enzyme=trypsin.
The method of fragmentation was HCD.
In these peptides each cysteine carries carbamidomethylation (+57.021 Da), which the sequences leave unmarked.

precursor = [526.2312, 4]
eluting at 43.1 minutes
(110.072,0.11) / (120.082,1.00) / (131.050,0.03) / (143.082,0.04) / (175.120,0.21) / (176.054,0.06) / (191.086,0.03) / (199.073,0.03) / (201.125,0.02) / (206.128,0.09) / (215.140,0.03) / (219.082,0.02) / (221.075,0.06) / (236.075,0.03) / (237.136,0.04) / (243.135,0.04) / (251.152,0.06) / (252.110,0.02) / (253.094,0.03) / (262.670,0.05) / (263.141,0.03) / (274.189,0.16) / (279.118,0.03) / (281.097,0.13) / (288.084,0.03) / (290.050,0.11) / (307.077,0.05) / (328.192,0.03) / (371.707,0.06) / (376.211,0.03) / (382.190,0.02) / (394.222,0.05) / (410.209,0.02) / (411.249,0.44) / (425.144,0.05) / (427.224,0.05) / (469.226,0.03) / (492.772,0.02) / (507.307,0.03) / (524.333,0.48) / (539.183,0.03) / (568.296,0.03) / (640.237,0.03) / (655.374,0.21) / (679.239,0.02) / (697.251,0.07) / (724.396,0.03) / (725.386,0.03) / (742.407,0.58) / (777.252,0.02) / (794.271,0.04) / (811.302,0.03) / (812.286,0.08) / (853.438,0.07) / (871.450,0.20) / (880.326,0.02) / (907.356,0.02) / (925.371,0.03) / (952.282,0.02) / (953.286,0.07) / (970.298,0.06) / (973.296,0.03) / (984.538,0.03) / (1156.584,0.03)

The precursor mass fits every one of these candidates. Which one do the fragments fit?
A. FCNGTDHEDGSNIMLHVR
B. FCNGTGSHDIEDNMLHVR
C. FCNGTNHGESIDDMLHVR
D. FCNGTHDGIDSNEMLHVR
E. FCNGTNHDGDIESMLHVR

E, i.e. FCNGTNHDGDIESMLHVR.

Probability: 0.90
Labelled peaks:
175.120 → y1 +R
274.189 → y2 +V
411.249 → y3 +H
206.128 → y3^2
524.333 → y4 +L
262.670 → y4^2
655.374 → y5 +M
328.192 → y5^2
742.407 → y6 +S
371.707 → y6^2
871.450 → y7 +E
984.538 → y8 +I
492.772 → y8^2
1156.584 → y10 +GD
394.222 → y3-17
507.307 → y4-17
724.396 → y6-18
725.386 → y6-17
853.438 → y7-18
427.224 → y7-18^2
191.086 → int(SM-28)
215.140 → int(IE-28)
219.082 → int(SM)
237.136 → int(HV)
243.135 → int(IE)
251.152 → int(LH)
252.110 → int(NH)
253.094 → int(HD)
288.084 → int(DGD)
382.190 → int(MLH)
425.144 → int(HDGD)
469.226 → int(SMLH)
110.072 → immonium H
120.082 → immonium F